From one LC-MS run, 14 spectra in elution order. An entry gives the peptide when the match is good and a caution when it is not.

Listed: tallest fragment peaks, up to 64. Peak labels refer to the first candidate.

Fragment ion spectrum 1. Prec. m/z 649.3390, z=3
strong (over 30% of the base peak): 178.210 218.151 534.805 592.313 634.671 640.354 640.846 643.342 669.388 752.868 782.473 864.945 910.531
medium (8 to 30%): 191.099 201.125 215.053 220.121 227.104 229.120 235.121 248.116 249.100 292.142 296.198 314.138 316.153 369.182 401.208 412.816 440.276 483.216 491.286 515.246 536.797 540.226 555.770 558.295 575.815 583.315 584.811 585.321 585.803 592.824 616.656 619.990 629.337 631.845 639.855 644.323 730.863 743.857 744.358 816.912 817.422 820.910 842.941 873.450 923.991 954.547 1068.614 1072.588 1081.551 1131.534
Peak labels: 218.15 = y2, 558.30 = y5, 1072.59 = y9, 536.80 = y9 2+, 752.87 = y13 2+, 816.91 = y14 2+, 873.45 = y15 2+, 923.99 = y16 2+, 201.13 = b2, 864.95 = b15 2+, 316.15 = y3-NH3, 743.86 = y13-H2O 2+, 744.36 = y13-NH3 2+, 296.20 = b3-H2O, 643.34 = precursor-H2O 3+
First choice: VTIKPAPETEKRPQDAK with a calcium ion in place of two protons (+37.947 Da) (unlocalised)
ID confidence: 40%
Other possibilities: none

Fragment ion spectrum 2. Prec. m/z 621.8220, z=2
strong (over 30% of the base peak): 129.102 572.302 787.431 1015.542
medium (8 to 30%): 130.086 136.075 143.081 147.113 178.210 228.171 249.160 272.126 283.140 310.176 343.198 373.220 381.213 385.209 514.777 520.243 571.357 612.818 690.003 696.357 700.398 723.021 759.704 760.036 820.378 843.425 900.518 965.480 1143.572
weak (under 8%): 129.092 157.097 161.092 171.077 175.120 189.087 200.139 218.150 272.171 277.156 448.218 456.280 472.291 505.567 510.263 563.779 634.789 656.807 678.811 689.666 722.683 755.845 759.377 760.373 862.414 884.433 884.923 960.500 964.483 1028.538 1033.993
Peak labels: 147.11 = y1, 218.15 = y2, 381.21 = y3, 510.26 = y4, 696.36 = y6, 843.43 = y7, 1028.54 = y9, 514.78 = y9 2+, 1143.57 = y10, 272.13 = b3, 862.41 = b8, 129.10 = y1-H2O, 130.09 = y1-NH3, 200.14 = y2-H2O, 563.78 = y10-NH3 2+, 612.82 = precursor-H2O 2+, 136.08 = imm Y
First choice: VN(deam)GKFSVEYAK
ID confidence: 99%
Other possibilities: none
Mass error: +0.2 ppm
Share of listed intensity explained: 31%
Order taken from the database: S6-V7

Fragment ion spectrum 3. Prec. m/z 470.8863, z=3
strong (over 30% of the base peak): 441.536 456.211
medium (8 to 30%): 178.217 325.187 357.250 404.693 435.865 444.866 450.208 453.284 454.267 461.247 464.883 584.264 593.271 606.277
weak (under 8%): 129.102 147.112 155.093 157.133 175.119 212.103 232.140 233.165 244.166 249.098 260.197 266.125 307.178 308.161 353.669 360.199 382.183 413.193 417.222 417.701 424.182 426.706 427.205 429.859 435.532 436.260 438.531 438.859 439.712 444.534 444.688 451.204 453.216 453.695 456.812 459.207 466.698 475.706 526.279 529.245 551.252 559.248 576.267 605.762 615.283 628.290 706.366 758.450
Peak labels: 175.12 = y1, 232.14 = y2, 360.20 = y3, 461.25 = y4, 266.13 = b2, 413.19 = b3, 526.28 = b4, 475.71 = b8 2+, 628.29 = y11-H2O 2+, 249.10 = b2-NH3, 466.70 = b8-H2O 2+, 464.88 = precursor-H2O 3+
First choice: HQFLLTGDTQGR with a calcium ion in place of two protons (+37.947 Da); the site is not settled
ID confidence: 90%
Other possibilities: none

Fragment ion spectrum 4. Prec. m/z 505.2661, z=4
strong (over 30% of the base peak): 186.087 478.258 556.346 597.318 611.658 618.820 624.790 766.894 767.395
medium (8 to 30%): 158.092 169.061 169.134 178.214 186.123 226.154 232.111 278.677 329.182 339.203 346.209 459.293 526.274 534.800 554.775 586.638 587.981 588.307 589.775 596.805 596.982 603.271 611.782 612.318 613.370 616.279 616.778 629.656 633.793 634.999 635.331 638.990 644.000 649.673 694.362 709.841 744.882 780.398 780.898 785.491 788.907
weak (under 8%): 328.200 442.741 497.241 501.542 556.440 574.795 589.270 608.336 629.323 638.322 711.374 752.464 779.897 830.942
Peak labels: 346.21 = y3, 459.29 = y4, 556.35 = y5, 278.68 = y5 2+, 752.46 = y7, 788.91 = y14 2+, 526.27 = y14 3+, 587.98 = y16 3+, 611.66 = y17 3+, 649.67 = y18 3+, 186.09 = b2, 633.79 = b12 2+, 328.20 = y3-H2O, 329.18 = y3-NH3, 779.90 = y14-H2O 2+, 780.40 = y14-NH3 2+, 169.06 = b2-NH3, 624.79 = b12-H2O 2+, 158.09 = a2, 339.20 = internal-PIQ
First choice: ANAGKPKDPTFTPVPIQAK plus a calcium ion in place of two protons (+37.947 Da), site not determined
ID confidence: 40%
Other possibilities: none

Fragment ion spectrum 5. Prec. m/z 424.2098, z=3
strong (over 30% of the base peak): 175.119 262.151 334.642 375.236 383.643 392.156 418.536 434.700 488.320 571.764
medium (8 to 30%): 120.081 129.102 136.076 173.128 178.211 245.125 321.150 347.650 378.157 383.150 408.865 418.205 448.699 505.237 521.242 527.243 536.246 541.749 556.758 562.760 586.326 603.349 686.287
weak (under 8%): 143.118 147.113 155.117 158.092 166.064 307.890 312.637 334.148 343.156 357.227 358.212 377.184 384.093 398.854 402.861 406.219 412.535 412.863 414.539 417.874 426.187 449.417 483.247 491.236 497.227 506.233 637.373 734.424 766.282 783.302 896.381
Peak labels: 175.12 = y1, 262.15 = y2, 375.24 = y3, 488.32 = y4, 603.35 = y5, 536.25 = y9 2+, 571.76 = y10 2+, 334.64 = b6 2+, 783.30 = b7, 392.16 = b7 2+, 896.38 = b8, 448.70 = b8 2+, 505.24 = b9 2+, 158.09 = y1-NH3, 245.13 = y2-NH3, 357.23 = y3-H2O, 358.21 = y3-NH3, 586.33 = y5-NH3, 527.24 = y9-H2O 2+, 562.76 = y10-H2O 2+, 766.28 = b7-NH3, 383.15 = b7-H2O 2+, 383.64 = b7-NH3 2+, 418.21 = precursor-H2O 3+, 418.54 = precursor-NH3 3+
First choice: KAMAVEDIISR plus a calcium ion in place of two protons (+37.947 Da), site not determined
ID confidence: 90%
Other possibilities: none

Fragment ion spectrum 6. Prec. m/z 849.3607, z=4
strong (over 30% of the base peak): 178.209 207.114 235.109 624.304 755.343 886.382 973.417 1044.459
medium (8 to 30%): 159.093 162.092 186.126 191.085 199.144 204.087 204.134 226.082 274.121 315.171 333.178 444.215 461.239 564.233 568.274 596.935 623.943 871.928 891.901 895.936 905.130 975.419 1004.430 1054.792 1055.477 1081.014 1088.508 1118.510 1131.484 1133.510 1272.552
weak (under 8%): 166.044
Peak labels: 204.13 = y2, 333.18 = y3, 461.24 = y4, 624.30 = y5, 755.34 = y6, 886.38 = y7, 973.42 = y8, 1044.46 = y9, 1131.48 = y10, 235.11 = b2, 186.13 = y2-H2O, 315.17 = y3-H2O, 444.22 = y4-NH3, 207.11 = a2
First choice: FSPENTRM(ox)EPFYKADGESC(cam)SASMMYQEGK at M+1
ID confidence: 80%
Other possibilities: FSP(ox)ENTRMEPFYKADGESC(cam)SASMMYQEGK at M+1, 5%; FSPENTRMEP(ox)FYKADGESC(cam)SASMMYQEGK at M+1, 5%
Positional isomers that this scan does not fully resolve.

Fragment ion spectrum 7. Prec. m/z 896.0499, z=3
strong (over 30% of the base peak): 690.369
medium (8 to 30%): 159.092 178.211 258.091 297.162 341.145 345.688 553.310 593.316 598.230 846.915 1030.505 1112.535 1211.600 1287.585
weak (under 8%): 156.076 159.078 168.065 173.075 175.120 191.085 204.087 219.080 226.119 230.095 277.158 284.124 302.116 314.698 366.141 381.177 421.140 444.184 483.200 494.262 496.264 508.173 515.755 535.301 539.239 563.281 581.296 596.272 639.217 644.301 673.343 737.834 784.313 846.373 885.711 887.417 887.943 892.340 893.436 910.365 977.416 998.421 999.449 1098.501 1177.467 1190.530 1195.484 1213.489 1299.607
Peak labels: 156.08 = y1, 496.26 = y4, 593.32 = y5, 297.16 = y5 2+, 690.37 = y6, 345.69 = y6 2+, 1030.51 = y9, 515.76 = y9 2+, 1190.53 = y10, 1287.59 = y11, 644.30 = y11 2+, 219.08 = b2, 639.22 = b6, 910.37 = b9, 673.34 = y6-NH3, 302.12 = b3-H2O, 191.09 = a2, 159.08 = internal-TG, 226.12 = internal-PQ, 230.10 = internal-PC(cam)-CO, 258.09 = internal-PC(cam), 341.15 = internal-PQD, 421.14 = internal-TGM(ox)D, 483.20 = internal-PC(cam)PQ, 535.30 = internal-PPPSR, 598.23 = internal-PC(cam)PQD, 159.09 = imm W
First choice: MSTGM(ox)DSLASTDWPC(cam)PQDPPPSRH
ID confidence: 90%
Other possibilities: none
Mass error: +0.8 ppm
Share of listed intensity explained: 66%
Taxon: Macaca mulatta
Order taken from the database: M1-S2, T3-D6, S7-A9, S10-W13, P16-D18, P21-R23

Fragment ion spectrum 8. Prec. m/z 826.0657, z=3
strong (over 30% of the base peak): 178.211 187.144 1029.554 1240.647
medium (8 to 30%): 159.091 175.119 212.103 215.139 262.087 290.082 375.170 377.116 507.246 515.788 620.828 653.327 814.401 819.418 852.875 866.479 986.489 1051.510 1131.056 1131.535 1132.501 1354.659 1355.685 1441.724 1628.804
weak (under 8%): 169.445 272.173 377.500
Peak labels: 175.12 = y1, 819.42 = y6, 1029.55 = y8, 1240.65 = y10, 620.83 = y10 2+, 1441.72 = y12, 814.40 = y13 2+, 986.49 = y17 2+, 215.14 = b2, 375.17 = b3, 187.14 = a2, 212.10 = internal-NP, 262.09 = internal-C(cam)E-CO, 290.08 = internal-C(cam)E, 377.12 = internal-C(cam)ES, 159.09 = imm W
First choice: TIC(cam)ESSGIWSNPNPIC(cam)QKLDR at M+1
ID confidence: 90%
Other possibilities: none
Share of listed intensity explained: 61%
Order taken from the database: T1-I2, S5-I8, S10-N11, P12-N13, P14-I15, C16-D20

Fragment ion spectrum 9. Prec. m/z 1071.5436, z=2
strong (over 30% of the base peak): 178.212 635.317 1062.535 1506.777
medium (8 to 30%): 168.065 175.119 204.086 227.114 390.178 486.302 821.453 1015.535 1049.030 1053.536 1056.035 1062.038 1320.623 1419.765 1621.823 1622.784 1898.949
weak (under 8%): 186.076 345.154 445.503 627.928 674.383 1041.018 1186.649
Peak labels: 175.12 = y1, 486.30 = y4, 674.38 = y6, 821.45 = y7, 1015.54 = y9, 1419.77 = y13, 1506.78 = y14, 1621.82 = y15, 635.32 = b5, 1320.62 = b12, 227.11 = b2-NH3, 390.18 = b3-NH3, 1062.04 = precursor-H2O 2+, 1062.54 = precursor-NH3 2+
First choice: SRYIDSSFGLGHFSTPLTR at M+1
ID confidence: 90%
Other possibilities: none
Share of listed intensity explained: 64%
Order taken from the database: S1-I4, S7-L10, G11-H12, S14-T15, P16-T18

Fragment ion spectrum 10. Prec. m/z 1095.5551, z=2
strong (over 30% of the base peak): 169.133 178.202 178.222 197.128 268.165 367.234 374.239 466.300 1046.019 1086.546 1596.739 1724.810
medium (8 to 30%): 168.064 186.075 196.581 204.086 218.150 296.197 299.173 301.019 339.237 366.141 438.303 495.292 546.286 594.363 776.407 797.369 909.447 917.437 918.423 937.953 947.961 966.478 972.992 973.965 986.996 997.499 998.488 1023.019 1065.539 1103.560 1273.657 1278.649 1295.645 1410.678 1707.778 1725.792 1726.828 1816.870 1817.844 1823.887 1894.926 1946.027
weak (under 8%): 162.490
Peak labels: 218.15 = y2, 374.24 = y4, 797.37 = y8, 997.50 = y10, 1295.65 = y13, 1410.68 = y14, 1596.74 = y16, 1724.81 = y17, 1823.89 = y18, 1894.93 = y19, 947.96 = y19 2+, 1046.02 = y21 2+, 197.13 = b2, 296.20 = b3, 367.23 = b4, 466.30 = b5, 594.36 = b6, 966.48 = b10, 1065.54 = b11, 1816.87 = b18, 1278.65 = y13-NH3, 1707.78 = y17-NH3, 169.13 = a2, 339.24 = a4, 1086.55 = precursor-H2O 2+, 268.17 = internal-PVA, 299.17 = internal-AVQ, 495.29 = internal-PVAVQ
First choice: VPVAVQGEDAVQSLTQGDGVAK, carrying a sodium ion in place of a proton (+21.982 Da) at an undetermined site
ID confidence: 90%
Other possibilities: none

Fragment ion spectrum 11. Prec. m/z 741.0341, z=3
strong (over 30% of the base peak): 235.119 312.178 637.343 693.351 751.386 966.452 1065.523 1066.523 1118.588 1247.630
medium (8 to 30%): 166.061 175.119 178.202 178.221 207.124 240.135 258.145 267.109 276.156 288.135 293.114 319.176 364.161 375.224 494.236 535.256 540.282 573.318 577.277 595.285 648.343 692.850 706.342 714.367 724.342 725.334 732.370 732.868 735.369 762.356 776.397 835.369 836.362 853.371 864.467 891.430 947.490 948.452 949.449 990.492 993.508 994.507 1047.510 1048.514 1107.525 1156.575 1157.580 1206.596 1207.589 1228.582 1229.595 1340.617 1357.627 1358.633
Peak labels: 175.12 = y1, 312.18 = y2, 637.34 = y5, 319.18 = y5 2+, 751.39 = y6, 864.47 = y7, 993.51 = y8, 1156.58 = y9, 494.24 = b5, 595.29 = b6, 853.37 = b8, 966.45 = b9, 1065.52 = b10, 1228.58 = b11, 1357.63 = b12, 577.28 = b6-H2O, 948.45 = b9-H2O, 1047.51 = b10-H2O, 949.45 = b9-H2O iso1, 994.51 = y8 iso1, 1048.51 = b10-H2O iso1, 1066.52 = b10 iso1, 1358.63 = b12 iso1
First choice: EGAVHTEELVYELNPLDHR
ID confidence: 75%
Other possibilities: none

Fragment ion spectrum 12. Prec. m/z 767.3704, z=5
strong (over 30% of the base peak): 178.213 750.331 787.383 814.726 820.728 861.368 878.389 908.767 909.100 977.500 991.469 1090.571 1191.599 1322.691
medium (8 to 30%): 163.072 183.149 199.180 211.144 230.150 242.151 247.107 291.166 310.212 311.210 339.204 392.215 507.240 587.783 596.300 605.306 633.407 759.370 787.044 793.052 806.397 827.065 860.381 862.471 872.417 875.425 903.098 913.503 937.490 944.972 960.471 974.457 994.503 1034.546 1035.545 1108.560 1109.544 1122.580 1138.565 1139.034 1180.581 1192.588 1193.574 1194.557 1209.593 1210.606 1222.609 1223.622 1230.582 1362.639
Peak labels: 163.07 = y2, 291.17 = y3, 392.22 = y4, 507.24 = y5, 750.33 = y7, 878.39 = y8, 991.47 = y9, 1191.60 = y11, 596.30 = y11 2+, 339.20 = b4, 1138.57 = b20 2+, 759.37 = b20 3+, 793.05 = b21 3+, 860.38 = y8-H2O, 861.37 = y8-NH3, 974.46 = y9-NH3, 587.78 = y11-NH3 2+, 1230.58 = b22-H2O 2+, 1362.64 = b24-H2O 2+, 311.21 = a4
First choice: APGIWLLHC(cam)HVTDHIHAGMETTYTVLQNEDTKSG at M+1
ID confidence: 90%
Other possibilities: none
Share of listed intensity explained: 30%
Taxon: Macaca mulatta
Order taken from the database: A1-I4, W5-E20, T22-Y23, T24-V25, N28-E29, S33-G34

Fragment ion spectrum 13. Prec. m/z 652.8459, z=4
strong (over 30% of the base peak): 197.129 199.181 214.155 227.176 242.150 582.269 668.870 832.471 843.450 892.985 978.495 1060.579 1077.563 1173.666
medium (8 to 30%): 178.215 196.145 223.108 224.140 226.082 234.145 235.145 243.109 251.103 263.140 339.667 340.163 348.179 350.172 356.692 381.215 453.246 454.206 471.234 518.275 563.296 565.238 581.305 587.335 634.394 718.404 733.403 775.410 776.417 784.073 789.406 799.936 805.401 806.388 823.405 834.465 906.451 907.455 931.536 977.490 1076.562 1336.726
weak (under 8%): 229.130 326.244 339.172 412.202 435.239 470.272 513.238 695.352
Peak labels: 234.15 = y2, 381.22 = y3, 518.28 = y4, 733.40 = y6, 832.47 = y7, 931.54 = y8, 1060.58 = y9, 1173.67 = y10, 587.34 = y10 2+, 1336.73 = y11, 668.87 = y11 2+, 718.40 = y12 2+, 799.94 = y13 2+, 843.45 = y14 2+, 892.99 = y15 2+, 789.41 = y21 3+, 242.15 = b2, 453.25 = b5, 581.31 = b6, 695.35 = b7, 823.41 = b8, 224.14 = b2-H2O, 435.24 = b5-H2O, 563.30 = b6-H2O, 805.40 = b8-H2O, 806.39 = b8-NH3, 214.16 = a2, 223.11 = internal-SY-CO, 235.15 = internal-YV-CO, 243.11 = internal-QN, 251.10 = internal-SY, 263.14 = internal-YV, 340.16 = internal-PGGQ, 350.17 = internal-VSY, 454.21 = internal-PGGQN, 513.24 = internal-SYVY, 582.27 = internal-PGGQNQ
First choice: QLPGGQNQVSYVYLEVVSKHFSK at M+1
ID confidence: 99%
Other possibilities: none
Share of listed intensity explained: 64%
Taxon: Macaca mulatta
Order taken from the database: Q1-L2, P3-G5, S18-K19, S22-K23

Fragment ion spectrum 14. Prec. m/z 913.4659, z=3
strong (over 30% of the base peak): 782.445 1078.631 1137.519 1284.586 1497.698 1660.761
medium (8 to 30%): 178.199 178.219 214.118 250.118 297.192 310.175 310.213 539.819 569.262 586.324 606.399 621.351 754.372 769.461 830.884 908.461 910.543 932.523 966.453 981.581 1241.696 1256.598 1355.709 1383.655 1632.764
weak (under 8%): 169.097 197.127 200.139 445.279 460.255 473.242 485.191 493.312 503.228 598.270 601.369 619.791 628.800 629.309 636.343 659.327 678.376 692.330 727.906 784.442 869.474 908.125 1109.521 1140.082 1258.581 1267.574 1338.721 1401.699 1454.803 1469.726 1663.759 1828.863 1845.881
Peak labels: 310.18 = y2, 473.24 = y3, 586.32 = y4, 782.45 = y6, 910.54 = y7, 981.58 = y8, 1078.63 = y9, 539.82 = y9 2+, 1241.70 = y10, 621.35 = y10 2+, 678.38 = y11 2+, 1454.80 = y12, 727.91 = y12 2+, 485.19 = b4, 598.27 = b5, 754.37 = b6, 966.45 = b8, 1137.52 = b10, 569.26 = b10 2+, 1284.59 = b11, 1383.66 = b12, 692.33 = b12 2+, 1497.70 = b13, 1660.76 = b14, 830.88 = b14 2+, 1828.86 = b16, 1338.72 = y11-NH3, 1109.52 = a10, 1256.60 = a11, 1632.76 = a14, 169.10 = internal-PA, 197.13 = internal-PV, 200.14 = internal-AK, 214.12 = internal-VN, 297.19 = internal-PAK, 310.21 = internal-PVL, 460.26 = internal-YPAK, 493.31 = internal-PAKPV, 606.40 = internal-PAKPVL, 636.34 = internal-PVLYY
First choice: C(pyrocam)PFPLRPDNGFVNYPAKPVLYYK
ID confidence: 70%
Other possibilities: none

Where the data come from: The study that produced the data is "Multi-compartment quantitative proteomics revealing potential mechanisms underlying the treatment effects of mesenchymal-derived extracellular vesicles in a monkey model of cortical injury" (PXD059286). This one is from Macaca mulatta. The sample: material: depleted plasma; health: cortical injury of primary motor cortex; time: 14 days after injury (before second infusion). Protein cleavage by trypsin. Instrument and fragmentation method: Orbitrap Fusion Lumos, HCD.